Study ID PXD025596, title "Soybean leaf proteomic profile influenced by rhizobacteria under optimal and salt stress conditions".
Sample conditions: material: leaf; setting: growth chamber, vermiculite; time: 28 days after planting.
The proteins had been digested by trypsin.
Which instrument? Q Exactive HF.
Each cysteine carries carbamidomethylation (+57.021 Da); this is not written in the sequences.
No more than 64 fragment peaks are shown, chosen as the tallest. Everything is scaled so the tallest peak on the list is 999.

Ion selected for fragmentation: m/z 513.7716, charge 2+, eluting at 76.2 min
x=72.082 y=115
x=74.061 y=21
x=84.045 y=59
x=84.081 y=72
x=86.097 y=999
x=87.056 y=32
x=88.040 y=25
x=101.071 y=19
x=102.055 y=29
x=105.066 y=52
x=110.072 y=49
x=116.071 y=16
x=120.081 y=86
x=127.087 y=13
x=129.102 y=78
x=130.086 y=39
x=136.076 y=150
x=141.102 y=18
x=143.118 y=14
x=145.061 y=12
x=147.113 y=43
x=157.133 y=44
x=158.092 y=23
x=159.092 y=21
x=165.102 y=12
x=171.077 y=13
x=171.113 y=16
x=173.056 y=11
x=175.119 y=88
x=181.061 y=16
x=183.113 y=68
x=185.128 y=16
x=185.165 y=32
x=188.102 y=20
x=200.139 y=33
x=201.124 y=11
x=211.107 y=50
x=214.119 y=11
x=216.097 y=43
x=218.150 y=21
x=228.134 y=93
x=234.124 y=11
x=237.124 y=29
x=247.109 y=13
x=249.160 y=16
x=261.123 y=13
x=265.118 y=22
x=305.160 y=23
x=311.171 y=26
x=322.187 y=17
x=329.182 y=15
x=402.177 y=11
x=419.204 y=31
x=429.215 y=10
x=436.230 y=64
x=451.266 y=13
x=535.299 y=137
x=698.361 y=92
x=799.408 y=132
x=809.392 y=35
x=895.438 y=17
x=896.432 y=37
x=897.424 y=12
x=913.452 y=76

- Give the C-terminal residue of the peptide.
  R = arginine.

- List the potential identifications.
  INTYVNFR
Est. probability: 99%
Next best: nothing close

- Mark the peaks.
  {"y1": 175.119, "y2": 322.187, "y3": 436.230, "y4": 535.299, "y5": 698.361, "y6": 799.408, "y7": 913.452, "b2": 228.134, "b3": 329.182, "y1-NH3": 158.092, "y2-NH3": 305.160, "y3-NH3": 419.204, "y7-H2O": 895.438, "y7-NH3": 896.432, "b2-NH3": 211.107, "b3-H2O": 311.171, "a2": 200.139, "internal NT-CO": 188.102, "internal VN": 214.119, "internal NT": 216.097, "internal TY-CO": 237.124, "internal TY-H2O": 247.109, "internal TY": 265.118, "immonium V": 72.082, "immonium T": 74.061, "immonium L/I": 86.097, "immonium N": 87.056, "immonium F": 120.081, "immonium Y": 136.076}

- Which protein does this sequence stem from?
  1,4-alpha-glucan-branching enzyme 1, chloroplastic/amyloplastic (LOC100785968, I1NAK8), residues 349 to 356; number of other genes with the same peptide: 1.

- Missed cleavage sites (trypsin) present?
  No.

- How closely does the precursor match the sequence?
  The m/z calculates to 513.7720, so the error is -0.8 ppm.